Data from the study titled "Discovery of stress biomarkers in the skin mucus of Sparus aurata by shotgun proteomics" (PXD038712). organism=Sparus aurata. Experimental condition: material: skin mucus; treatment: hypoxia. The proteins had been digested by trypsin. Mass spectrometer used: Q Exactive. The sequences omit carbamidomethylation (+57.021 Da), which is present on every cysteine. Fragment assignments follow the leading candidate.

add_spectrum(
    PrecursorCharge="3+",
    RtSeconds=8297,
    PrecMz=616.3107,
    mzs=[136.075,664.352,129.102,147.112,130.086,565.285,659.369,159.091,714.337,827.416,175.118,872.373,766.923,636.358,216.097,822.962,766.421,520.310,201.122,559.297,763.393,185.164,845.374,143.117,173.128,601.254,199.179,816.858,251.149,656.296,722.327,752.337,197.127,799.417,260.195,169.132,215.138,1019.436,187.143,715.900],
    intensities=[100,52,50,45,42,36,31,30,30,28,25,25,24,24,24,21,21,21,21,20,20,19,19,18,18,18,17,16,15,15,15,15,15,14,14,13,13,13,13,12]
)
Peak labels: y1-H2O = 129.10 | y1-NH3 = 130.09 | y1 = 147.11 | y2-NH3 = 201.12 | b5 = 601.25 | y6 = 659.37 | b6 = 714.34 | b7 = 845.37
Peptide: GREEELMETLAELQAK, probability 0.90
PTMs: none
Formula: C77H131N21O29S
Share of listed intensity explained: 26%
Cleavages seen: 5 of 15
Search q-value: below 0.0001
Organism: Sparus aurata